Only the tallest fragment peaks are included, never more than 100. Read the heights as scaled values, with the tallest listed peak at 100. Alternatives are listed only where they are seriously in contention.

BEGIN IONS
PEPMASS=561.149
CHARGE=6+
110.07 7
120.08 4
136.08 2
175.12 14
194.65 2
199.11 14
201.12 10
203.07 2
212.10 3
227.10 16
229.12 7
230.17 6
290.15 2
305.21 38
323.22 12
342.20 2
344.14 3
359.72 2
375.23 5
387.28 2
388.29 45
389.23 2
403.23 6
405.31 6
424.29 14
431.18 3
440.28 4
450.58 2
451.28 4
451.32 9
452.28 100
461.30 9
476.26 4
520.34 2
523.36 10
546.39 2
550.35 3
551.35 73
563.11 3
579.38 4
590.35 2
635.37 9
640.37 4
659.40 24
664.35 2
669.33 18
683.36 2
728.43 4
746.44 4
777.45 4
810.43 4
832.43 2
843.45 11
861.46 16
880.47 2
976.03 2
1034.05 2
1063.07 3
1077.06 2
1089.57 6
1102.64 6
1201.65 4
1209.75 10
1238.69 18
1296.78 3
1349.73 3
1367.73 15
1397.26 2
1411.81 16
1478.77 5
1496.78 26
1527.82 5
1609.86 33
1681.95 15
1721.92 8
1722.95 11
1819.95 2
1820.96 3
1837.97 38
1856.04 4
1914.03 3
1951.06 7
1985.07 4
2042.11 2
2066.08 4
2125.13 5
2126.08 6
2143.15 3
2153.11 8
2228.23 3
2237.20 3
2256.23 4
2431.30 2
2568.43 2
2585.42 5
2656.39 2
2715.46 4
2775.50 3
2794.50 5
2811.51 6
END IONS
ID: (+304.21)-FVPEK(+304.21)SDIDLLEEHK(+304.21)HELDR, probability 0.99
Elemental formula: C132[13C]21H244N32[15N]6O45; Monoisotopic mass: 3360.8499 Da; Bond coverage: 16 of 19; Organism: Mus musculus; Stretches of unproven order: P3-E4, H14-K15, H16-E17
Annotation: 452.28 (b1); 551.35 (b2); 1837.97 (y12); 305.21 (tag ion); 1609.86 (y10); 1496.78 (y9); 659.40 (internal PEK(+304.21)); 669.33 (y5); 1238.69 (y7); 227.10 (internal PE); 861.46 (internal PEK(+304.21)SD); 1411.81 (b7); 1367.73 (y8); 199.11 (internal PE-CO); 424.29 (a1); 175.12 (y1); 1722.95 (y11); 1209.75 (b5); 201.12 (internal DI-CO); 523.36 (a2); 635.37 (internal K(+304.21)SD); 2153.11 (y15); 229.12 (internal DI); 1951.06 (y13); 110.07 (imm H); 403.23 (y3); 2811.51 (y18); 2794.50 (y18-NH3); 2585.42 (y16); 1478.77 (y9-H2O); 777.45 (b4); 2066.08 (y14); 746.44 (internal PEK(+304.21)S); 120.08 (imm F); 344.14 (internal DID); 431.18 (internal SDID); 1820.96 (y12-NH3); 1349.73 (y8-H2O); 1296.78 (b6); 1397.26 (y18-H2O++); 1077.06 (y15++); 203.07 (internal SD); 342.20 (internal IDL); 290.15 (y2); 976.03 (y13++); 520.34 (internal K(+304.21)S); 1819.95 (y12-H2O)

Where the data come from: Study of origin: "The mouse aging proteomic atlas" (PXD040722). The sample analysed here came from Mus musculus. Recorded for this sample: strain: C57BL/6J; genotype: wild type; mixed in run: ages 6, 15, 24 and 30 months. Enzymatic digestion was performed using trypsin. The mass spectrometer was Orbitrap Fusion Lumos.